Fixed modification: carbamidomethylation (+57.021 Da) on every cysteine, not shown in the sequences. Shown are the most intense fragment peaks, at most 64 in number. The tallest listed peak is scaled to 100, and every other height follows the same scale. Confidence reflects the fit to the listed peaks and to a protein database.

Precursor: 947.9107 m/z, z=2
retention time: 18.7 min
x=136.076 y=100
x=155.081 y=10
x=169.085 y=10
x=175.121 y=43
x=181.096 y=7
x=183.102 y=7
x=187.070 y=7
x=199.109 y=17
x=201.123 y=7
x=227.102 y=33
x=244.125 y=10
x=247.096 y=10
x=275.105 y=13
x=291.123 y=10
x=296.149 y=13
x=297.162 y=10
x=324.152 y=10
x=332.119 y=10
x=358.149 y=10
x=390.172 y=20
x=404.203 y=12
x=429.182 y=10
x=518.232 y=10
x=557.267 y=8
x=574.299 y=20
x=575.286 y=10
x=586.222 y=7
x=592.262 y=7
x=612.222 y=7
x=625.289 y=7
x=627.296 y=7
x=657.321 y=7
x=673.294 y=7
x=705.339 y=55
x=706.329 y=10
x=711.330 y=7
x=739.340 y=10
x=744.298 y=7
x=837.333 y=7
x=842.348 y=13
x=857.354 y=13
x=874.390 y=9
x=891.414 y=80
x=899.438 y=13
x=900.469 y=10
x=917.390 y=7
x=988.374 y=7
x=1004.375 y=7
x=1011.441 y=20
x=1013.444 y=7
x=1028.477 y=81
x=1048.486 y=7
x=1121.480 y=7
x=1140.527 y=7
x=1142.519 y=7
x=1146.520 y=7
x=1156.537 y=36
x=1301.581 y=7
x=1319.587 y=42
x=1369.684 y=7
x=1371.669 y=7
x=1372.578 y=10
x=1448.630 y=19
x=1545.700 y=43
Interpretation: GEYPEYQHWMGLNDR
Chance of being right: 0.99
Calculated mass: 1893.8104 Da
Precursor mass error: -1.9 ppm
Share of listed intensity explained: 61%
Precursor neutral mass: 1893.807 Da
Marked peaks: 136.076 immonium Y, 175.121 y1, 187.070 b2, 199.109 int(PE-CO), 227.102 int(PE), 332.119 b3-H2O, 429.182 b4-H2O, 557.267 y5-NH3, 574.299 y5, 705.339 y6, 874.390 y7-NH3, 891.414 y7, 1011.441 y8-NH3, 1028.477 y8, 1156.537 y9, 1301.581 y10-H2O, 1319.587 y10, 1448.630 y11, 1545.700 y12

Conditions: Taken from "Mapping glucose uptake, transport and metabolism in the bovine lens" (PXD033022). Sampled organism(s): Bos taurus. The enzyme used for digestion was trypsin. Instrument used: TripleTOF 5600.